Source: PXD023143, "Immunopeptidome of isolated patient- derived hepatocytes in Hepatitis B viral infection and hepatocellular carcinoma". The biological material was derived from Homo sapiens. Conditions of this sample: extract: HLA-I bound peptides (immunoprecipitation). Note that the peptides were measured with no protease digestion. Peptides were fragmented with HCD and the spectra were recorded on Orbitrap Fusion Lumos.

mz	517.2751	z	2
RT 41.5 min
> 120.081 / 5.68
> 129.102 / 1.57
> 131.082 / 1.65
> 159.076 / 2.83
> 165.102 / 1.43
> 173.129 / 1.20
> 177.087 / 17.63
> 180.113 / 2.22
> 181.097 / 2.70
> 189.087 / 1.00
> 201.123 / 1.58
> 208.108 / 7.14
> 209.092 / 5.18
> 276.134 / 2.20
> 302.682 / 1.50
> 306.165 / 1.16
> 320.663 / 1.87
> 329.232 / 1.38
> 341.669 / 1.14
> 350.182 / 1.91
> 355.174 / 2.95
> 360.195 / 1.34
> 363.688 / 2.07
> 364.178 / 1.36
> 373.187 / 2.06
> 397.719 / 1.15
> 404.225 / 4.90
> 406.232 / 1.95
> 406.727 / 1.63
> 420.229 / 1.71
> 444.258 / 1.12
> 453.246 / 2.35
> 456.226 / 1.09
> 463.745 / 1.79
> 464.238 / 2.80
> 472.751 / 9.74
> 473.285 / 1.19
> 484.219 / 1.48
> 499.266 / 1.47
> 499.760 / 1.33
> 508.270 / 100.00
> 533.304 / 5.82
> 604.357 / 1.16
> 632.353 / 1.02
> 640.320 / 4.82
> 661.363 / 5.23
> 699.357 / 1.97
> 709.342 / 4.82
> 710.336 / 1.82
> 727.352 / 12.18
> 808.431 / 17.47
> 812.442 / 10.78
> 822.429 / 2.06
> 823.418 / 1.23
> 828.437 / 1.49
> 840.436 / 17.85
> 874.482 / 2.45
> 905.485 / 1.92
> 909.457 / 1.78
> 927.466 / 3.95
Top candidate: QPFQRSISA
P(correct): 99%
Next best: none
Mods: none
Chemical formula: C45H72N14O14
Cleavages seen: 6 of 8
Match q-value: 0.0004
Organism: Homo sapiens
Measured neutral mass: 1032.536 Da
Assignments: 120.08 imm(F), 159.08 y(2)-H2O, 173.13 internal-SI-CO, 177.09 y(2), 201.12 internal-SI, 208.11 b(2)-H2O, 209.09 b(2)-NH3, 276.13 internal-FQ, 320.66 b(5)-NH3 2+, 355.17 b(3)-H2O, 363.69 b(6)-H2O 2+, 364.18 b(6)-NH3 2+, 373.19 b(3), 420.23 b(7)-H2O 2+, 444.26 internal-RSIS, 453.25 y(8) 2+, 463.75 b(8)-H2O 2+, 464.24 b(8)-NH3 2+, 472.75 b(8) 2+, 484.22 b(4)-NH3, 508.27 prec-H2O 2+, 533.30 y(5), 640.32 b(5)-NH3, 661.36 y(6), 727.35 b(6)-NH3, 808.43 y(7), 840.44 b(7)-NH3, 905.49 y(8), 927.47 b(8)-NH3